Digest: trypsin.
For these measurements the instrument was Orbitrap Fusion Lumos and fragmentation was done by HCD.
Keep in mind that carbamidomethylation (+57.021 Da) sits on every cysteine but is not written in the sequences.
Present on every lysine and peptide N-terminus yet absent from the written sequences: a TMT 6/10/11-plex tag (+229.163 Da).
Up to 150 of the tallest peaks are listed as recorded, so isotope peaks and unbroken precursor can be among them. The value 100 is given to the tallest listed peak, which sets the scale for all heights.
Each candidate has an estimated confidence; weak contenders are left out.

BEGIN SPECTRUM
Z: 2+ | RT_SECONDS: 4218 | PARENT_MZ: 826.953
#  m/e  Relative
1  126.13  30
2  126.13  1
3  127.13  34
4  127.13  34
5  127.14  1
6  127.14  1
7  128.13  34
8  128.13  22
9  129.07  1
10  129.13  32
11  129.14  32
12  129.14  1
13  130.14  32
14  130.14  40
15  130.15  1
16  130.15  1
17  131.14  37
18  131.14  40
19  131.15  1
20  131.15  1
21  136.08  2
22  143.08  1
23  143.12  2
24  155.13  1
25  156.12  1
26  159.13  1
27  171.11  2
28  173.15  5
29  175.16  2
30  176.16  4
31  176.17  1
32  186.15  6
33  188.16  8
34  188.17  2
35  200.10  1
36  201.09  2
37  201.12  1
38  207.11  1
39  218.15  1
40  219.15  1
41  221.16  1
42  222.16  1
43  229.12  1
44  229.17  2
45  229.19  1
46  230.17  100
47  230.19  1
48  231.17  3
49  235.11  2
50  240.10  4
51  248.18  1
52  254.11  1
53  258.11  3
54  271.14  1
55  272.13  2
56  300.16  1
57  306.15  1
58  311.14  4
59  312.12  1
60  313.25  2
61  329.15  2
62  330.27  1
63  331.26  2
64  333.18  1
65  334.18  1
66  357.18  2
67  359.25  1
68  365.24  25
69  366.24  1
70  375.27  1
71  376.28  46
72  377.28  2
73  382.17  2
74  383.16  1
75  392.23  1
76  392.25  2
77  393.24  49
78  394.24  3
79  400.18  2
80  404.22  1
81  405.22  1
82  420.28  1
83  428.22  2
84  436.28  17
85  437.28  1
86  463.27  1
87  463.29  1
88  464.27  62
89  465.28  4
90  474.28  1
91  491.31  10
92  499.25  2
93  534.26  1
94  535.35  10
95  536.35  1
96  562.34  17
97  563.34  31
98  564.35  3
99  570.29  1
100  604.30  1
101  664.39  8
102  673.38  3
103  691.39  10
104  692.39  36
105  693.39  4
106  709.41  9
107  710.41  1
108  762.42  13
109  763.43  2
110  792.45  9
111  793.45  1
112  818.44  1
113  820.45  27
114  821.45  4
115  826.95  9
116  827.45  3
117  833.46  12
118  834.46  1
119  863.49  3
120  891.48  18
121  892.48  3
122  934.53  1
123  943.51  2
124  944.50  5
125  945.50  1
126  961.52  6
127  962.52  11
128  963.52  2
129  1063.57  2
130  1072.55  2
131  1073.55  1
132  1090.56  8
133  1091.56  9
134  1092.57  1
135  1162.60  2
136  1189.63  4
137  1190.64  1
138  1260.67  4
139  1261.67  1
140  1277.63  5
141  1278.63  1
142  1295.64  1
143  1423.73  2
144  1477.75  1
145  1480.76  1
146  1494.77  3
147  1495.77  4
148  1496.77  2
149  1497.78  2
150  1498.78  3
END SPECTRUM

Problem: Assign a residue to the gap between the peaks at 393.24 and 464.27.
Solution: Gap of 71.03 observed, consistent with residue mass 71.04 for alanine (A).

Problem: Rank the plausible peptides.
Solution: YAVEQAAEADK, high, 99%

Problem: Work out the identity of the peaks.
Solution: 126.13 reporter, 126.13 reporter, 127.13 reporter, 127.13 reporter, 127.14 reporter, 127.14 reporter, 128.13 reporter, 128.13 reporter, 129.13 reporter, 129.14 reporter, 129.14 reporter, 130.14 reporter, 130.14 reporter, 130.15 reporter, 130.15 reporter, 131.14 reporter, 131.14 reporter, 131.15 reporter, 131.15 reporter, 136.08 imm(Y), 143.08 int. AA, 143.12 int. AV-28, 171.11 int. AV, 200.10 int. QA, 201.09 int. AE, 201.12 int. VE-28, 229.12 int. VE, 230.17 whole tag, 231.17 whole tag M+1, 240.10 int. EQ-18, 254.11 int. AAE-18, 258.11 int. EQ, 271.14 int. QAA, 272.13 int. AAE, 300.16 int. AVE, 311.14 int. EQA-18, 329.15 int. EQA, 357.18 int. VEQ, 359.25 y1-17, 365.24 a1, 366.24 a1 M+1, 376.28 y1, 377.28 y1 M+1, 393.24 b1, 394.24 b1 M+1, 400.18 int. EQAA, 428.22 int. AVEQ, 436.28 a2, 437.28 a2 M+1, 464.27 b2, 465.28 b2 M+1, 474.28 y2-17, 491.31 y2, 535.35 a3, 536.35 a3 M+1, 562.34 y3, 563.34 b3, 564.35 b3 M+1, 664.39 a4, 673.38 y4-18, 691.39 y4, 692.39 b4, 693.39 b4 M+1, 762.42 y5, 763.43 y5 M+1, 792.45 a5, 793.45 a5 M+1, 818.44 p-17^2, 820.45 b5, 821.45 b5 M+1, 826.95 p^2, 827.45 p^2 M+1, 833.46 y6, 834.46 y6 M+1, 863.49 a6, 891.48 b6, 892.48 b6 M+1, 934.53 a7, 943.51 y7-18, 961.52 y7, 962.52 b7, 963.52 b7 M+1, 1063.57 a8, 1072.55 y8-18, 1073.55 y8-18 M+1, 1090.56 y8, 1091.56 b8, 1092.57 b8 M+1, 1162.60 b9, 1189.63 y9, 1190.64 y9 M+1, 1260.67 y10, 1261.67 y10 M+1, 1277.63 b10, 1278.63 b10 M+1